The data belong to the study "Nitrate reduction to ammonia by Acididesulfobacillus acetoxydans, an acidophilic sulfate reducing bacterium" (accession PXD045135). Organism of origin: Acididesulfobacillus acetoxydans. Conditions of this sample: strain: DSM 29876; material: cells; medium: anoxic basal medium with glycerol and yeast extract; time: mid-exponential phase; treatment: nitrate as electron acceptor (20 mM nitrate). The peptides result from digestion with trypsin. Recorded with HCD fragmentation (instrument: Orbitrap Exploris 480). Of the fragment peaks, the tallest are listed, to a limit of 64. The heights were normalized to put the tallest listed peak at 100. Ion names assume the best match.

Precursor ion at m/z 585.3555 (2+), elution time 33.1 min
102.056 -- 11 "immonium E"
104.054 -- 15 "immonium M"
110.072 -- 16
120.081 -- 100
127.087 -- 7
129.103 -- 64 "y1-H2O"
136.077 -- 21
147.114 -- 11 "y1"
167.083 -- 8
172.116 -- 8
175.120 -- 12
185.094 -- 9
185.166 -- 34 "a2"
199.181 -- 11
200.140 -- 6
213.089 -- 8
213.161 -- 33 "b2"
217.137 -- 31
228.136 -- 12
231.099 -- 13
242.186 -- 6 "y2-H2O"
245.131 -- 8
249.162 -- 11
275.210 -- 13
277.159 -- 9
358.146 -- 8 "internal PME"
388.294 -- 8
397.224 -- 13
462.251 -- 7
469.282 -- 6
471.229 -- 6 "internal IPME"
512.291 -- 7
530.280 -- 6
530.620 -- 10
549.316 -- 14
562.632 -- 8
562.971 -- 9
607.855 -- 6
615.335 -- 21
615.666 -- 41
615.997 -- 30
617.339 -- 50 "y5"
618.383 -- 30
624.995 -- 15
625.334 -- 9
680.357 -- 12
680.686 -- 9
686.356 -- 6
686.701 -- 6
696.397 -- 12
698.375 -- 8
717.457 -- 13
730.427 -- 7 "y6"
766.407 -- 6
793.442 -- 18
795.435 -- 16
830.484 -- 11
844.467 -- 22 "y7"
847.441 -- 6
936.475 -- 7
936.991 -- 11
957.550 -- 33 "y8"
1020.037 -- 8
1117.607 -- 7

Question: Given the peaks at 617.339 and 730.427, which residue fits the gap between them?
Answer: Gap: 113.088 | Match: leucine or isoleucine (L/I) | Residue mass: 113.084

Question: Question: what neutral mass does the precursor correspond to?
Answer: 1168.696 Da, where the mass equals 2 times (m/z − 1.00728).

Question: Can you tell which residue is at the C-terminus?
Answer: Lysine, i.e. K.

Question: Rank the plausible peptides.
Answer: VLLNIPMELK
Reliability: almost certain

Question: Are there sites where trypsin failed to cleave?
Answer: Zero.

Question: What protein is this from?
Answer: histidine kinase (DEACI_1084, A0A8S0WWT3), residues 189 to 198.